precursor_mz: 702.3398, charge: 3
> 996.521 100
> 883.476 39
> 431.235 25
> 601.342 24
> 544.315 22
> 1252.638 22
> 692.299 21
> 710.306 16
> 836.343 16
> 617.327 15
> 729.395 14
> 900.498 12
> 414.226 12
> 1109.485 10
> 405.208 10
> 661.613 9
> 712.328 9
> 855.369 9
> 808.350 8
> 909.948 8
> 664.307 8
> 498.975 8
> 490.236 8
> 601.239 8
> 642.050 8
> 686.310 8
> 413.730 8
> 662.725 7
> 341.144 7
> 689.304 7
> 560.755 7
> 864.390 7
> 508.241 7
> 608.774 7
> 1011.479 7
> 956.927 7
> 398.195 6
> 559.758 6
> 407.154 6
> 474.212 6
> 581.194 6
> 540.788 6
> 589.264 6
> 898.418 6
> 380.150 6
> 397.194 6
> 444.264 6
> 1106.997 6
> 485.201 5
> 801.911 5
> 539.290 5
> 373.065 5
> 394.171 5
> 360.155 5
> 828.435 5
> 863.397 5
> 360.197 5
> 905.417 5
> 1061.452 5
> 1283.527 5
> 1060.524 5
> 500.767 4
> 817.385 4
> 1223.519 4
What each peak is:
360.197,y(3)
431.235,y(4)
544.315,y(5)
601.342,y(6)
729.395,y(7)
413.730,y(8)++
883.476,y(9)
996.521,y(10)
485.201,b(6)
710.306,b(9)
1109.485,b(14)
617.327,y(13)-H2O++
801.911,y(18)-H2O++
692.299,b(9)-H2O
836.343,b(11)-H2O
341.144,internal PGAD
Peptide candidates:
* GSPGADGPAGSPGTP[Oxidation]GPQGIAGQR, uncertain, 40%

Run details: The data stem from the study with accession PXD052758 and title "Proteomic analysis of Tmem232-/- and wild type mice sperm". The analysed material came from Mus musculus. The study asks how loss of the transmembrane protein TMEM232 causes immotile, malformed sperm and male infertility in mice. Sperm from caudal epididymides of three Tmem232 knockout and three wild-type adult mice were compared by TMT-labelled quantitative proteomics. Sample conditions: material: sperm from caudal epididymis; time: 8 weeks old; multiplexed genotypes: Tmem232 knockout and wild type. Peptides were generated by digestion with trypsin. Recorded on timsTOF Pro. Note that fragments of known charge are reported as if singly charged.